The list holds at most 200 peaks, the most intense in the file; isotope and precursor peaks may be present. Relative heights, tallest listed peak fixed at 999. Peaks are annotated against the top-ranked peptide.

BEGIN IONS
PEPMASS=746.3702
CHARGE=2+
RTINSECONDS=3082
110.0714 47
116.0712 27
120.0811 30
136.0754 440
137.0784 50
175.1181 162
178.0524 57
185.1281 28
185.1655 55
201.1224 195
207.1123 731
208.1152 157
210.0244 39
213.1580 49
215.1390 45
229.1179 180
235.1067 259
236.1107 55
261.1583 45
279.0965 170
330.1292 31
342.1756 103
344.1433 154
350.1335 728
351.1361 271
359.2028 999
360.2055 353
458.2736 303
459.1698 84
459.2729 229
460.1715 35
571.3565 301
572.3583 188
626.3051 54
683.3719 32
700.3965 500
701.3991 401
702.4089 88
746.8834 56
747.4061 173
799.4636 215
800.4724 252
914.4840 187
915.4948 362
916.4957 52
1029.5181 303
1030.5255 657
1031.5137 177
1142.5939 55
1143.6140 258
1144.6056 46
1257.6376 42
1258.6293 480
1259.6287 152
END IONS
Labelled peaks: [(175.1181, "y(1)"), (359.2028, "y(3)"), (458.2736, "y(4)"), (571.3565, "y(5)"), (700.3965, "y(6)"), (799.4636, "y(7)"), (914.4840, "y(8)"), (1029.5181, "y(9)"), (1142.5939, "y(10)"), (1257.6376, "y(11)"), (235.1067, "b(2)"), (350.1335, "b(3)"), (342.1756, "y(3)-NH3"), (683.3719, "y(6)-NH3"), (207.1123, "a(2)"), (185.1655, "internal IV-CO"), (201.1224, "internal DL-CO"), (213.1580, "internal IV"), (229.1179, "internal DL"), (279.0965, "internal YD"), (330.1292, "internal DDV"), (344.1433, "internal DLD"), (459.1698, "internal DLDD"), (136.0754, "imm Y"), (137.0784, "imm Y 13C"), (208.1152, "a(2) 13C"), (236.1107, "b(2) 13C"), (351.1361, "b(3) 13C"), (360.2055, "y(3) 13C"), (460.1715, "internal DLDD 13C"), (572.3583, "y(5) 13C"), (701.3991, "y(6) 13C"), (702.4089, "y(6) 13C2")]
Proposed peptide: AYDLDDVEIVPSR
Estimated confidence: 99%
PTMs: none
Chemical formula: C65H102N16O24
Monoisotopic mass: 1490.7253 Da
Mass error: +0.4 ppm
Bonds covered: 10 of 12
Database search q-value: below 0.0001
Protein match: Inosine 5-monophosphate dehydrogenase (RAM_03950, A0A9R0NRF6)
Residues: 16-28
Order taken from the database: A1-Y2, P11-S12

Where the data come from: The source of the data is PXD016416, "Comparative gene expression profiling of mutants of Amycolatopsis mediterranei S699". The sample comes from Amycolatopsis mediterranei S699. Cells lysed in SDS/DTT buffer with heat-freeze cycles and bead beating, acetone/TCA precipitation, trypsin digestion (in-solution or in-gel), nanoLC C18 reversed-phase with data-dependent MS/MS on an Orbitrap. Conditions of this sample: material: cells. Enzymatic digestion was performed using trypsin. Source instrument: Q Exactive.